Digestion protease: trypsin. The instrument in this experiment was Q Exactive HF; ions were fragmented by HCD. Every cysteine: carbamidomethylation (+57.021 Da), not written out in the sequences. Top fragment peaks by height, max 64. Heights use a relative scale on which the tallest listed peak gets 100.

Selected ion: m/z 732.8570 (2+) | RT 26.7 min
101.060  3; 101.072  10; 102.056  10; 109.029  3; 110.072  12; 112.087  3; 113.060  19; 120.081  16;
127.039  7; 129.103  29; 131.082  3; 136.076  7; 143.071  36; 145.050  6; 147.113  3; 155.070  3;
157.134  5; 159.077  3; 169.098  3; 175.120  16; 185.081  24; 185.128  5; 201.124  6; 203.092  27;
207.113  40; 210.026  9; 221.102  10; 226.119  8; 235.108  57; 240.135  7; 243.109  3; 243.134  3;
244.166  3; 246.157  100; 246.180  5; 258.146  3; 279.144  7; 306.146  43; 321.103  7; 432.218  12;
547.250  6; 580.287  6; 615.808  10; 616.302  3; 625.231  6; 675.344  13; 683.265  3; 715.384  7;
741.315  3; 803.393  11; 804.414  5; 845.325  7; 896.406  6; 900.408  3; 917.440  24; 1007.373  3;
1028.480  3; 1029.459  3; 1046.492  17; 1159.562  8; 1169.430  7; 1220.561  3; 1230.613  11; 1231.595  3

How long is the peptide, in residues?
A total of 13 residues.

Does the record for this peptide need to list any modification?
No.

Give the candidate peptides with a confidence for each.
SFALENQKDADAR [near certain]

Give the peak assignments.
ion	m/z
imm Q	101.072
imm E	102.056
imm R-17	112.087
imm F	120.081
int AL-28	157.134
y1	175.120
int AL	185.128
a2	207.113
b2	235.108
int NQ	243.109
int LE	243.134
y2	246.157
b3	306.146
y4	432.218
y5	547.250
y10^2+	580.287
y11^2+	615.808
y6	675.344
y7	803.393
y8-17	900.408
y8	917.440
y9-18	1028.480
y9-17	1029.459
y9	1046.492
y10	1159.562
y11	1230.613

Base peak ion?
At m/z 246.157: y2, corresponding to the last 2 residues (AR), charge 1+.

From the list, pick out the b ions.
b2 and b3.

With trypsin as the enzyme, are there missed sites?
1 left uncut: after K8.